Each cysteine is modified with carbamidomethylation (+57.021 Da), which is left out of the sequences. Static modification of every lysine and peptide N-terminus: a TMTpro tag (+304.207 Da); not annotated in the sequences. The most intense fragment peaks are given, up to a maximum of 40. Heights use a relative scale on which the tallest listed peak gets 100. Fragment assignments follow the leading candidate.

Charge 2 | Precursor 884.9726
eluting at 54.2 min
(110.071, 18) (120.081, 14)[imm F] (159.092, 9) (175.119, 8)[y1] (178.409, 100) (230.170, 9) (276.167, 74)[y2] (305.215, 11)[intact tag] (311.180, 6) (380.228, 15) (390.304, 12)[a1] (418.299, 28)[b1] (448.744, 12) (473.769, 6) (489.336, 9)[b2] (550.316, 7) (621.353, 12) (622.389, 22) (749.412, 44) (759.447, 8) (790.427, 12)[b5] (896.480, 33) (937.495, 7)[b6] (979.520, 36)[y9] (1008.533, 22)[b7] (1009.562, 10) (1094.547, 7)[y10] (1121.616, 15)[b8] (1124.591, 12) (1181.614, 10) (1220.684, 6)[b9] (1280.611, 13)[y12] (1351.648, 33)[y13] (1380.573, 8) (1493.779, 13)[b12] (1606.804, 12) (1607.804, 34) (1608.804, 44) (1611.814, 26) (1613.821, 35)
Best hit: IAGEDFAIVASDTR [0.99]
Theoretical neutral mass: 1767.9328 Da; Precursor mass error: -1.2 ppm; Matched intensity: 39%; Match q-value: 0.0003; Specificity: one end was not made by the enzyme; Residues whose order the peaks leave open: G3-E4, A10-D12

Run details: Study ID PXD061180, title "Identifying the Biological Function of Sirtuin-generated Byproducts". This sample is of Homo sapiens origin. Sample conditions: strain: HCT116; material: cell lysate; extract: soluble fraction after 48-58 °C heat gradient; multiplexed treatments: water control, O-acetyl-ADP-ribose, ADP-ribose, nicotinamide, NAD, AMP (1 mM each). Enzyme: trypsin. How were the spectra acquired? On Orbitrap Fusion Lumos, using HCD.